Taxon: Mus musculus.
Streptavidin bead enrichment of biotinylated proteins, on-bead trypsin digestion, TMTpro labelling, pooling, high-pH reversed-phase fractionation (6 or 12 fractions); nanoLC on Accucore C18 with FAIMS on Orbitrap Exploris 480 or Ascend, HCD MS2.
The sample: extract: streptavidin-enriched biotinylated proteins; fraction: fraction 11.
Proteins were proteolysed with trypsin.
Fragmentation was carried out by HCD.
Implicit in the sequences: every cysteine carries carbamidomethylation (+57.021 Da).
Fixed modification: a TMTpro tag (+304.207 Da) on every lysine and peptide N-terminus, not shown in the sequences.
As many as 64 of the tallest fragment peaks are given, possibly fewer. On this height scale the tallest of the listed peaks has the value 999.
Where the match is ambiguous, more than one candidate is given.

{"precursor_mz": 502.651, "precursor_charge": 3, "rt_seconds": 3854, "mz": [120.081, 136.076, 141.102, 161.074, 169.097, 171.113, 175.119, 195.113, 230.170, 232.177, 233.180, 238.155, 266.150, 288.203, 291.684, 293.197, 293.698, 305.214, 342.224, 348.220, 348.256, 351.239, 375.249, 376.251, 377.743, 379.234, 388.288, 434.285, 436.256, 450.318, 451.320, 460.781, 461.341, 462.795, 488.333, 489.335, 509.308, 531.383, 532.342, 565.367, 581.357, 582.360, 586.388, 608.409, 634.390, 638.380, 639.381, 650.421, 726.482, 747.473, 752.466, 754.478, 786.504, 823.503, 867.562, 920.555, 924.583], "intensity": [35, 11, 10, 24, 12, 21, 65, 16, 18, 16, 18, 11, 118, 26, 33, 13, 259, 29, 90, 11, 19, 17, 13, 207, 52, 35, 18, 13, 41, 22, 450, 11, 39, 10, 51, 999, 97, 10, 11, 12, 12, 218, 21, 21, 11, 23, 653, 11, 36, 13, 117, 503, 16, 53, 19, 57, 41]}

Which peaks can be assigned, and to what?
451.320 [y1+], 582.360 [y2+], 291.684 [y2++], 639.381 [y3+], 752.466 [y4+], 823.503 [y5+], 920.555 [y6+], 460.781 [y6++], 509.308 [y7++], 376.251 [b1+], 489.335 [b2+], 586.388 [b3+], 754.478 [b5+], 867.562 [b6+], 924.583 [b7+], 348.256 [a1+], 461.341 [a2+], 726.482 [a5+], 141.102 [int(PA-CO)], 169.097 [int(PA)], 171.113 [int(LG)], 195.113 [int(PP)], 266.150 [int(PPA)], 379.234 [int(IPPA)], 436.256 [int(PPALG)], 305.214 [cleaved tag]

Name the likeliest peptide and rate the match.
1. AIPPALGMK - 99%